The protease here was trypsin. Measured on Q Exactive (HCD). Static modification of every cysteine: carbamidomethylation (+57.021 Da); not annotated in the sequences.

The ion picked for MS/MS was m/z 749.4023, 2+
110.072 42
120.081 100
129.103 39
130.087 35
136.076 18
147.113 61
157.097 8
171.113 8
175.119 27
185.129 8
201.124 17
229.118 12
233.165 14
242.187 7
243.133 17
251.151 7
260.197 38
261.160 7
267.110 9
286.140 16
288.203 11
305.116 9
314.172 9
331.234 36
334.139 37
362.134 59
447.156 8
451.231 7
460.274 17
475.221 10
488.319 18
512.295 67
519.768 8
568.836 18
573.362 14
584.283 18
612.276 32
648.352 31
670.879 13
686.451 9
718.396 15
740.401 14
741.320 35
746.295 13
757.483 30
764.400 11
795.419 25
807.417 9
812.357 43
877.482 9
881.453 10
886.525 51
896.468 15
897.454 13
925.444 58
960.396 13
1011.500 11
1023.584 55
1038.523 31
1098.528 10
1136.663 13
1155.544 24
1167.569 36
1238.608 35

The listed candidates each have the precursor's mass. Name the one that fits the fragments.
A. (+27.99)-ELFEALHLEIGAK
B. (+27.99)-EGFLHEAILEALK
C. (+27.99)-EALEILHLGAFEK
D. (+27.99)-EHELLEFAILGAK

(+27.99)-EGFLHEAILEALK (B).

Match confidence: 0.90
Matched peaks: immonium H at 110.072; immonium F at 120.081; y1-H2O at 129.103; y1-NH3 at 130.087; y1 at 147.113; AI internal at 185.129; FL-CO internal at 233.165; y2-H2O at 242.187; LE internal at 243.133; LH internal at 251.151; y2 at 260.197; FL internal at 261.160; HE internal at 267.110; EAI internal at 314.172; y3 at 331.234; a3 at 334.139; b3 at 362.134; LHEA internal at 451.231; y4 at 460.274; b4 at 475.221; y9 2+ at 512.295; b9 2+ at 519.768; y10 2+ at 568.836; y5 at 573.362; b10 2+ at 584.283; b5 at 612.276; y12 2+ at 670.879; y6 at 686.451; precursor-H2O 2+ at 740.401; b6 at 741.320; y7 at 757.483; b7 at 812.357; y8 at 886.525; b8 at 925.444; y9 at 1023.584; b9 at 1038.523; y10 at 1136.663; b10 at 1167.569; b11 at 1238.608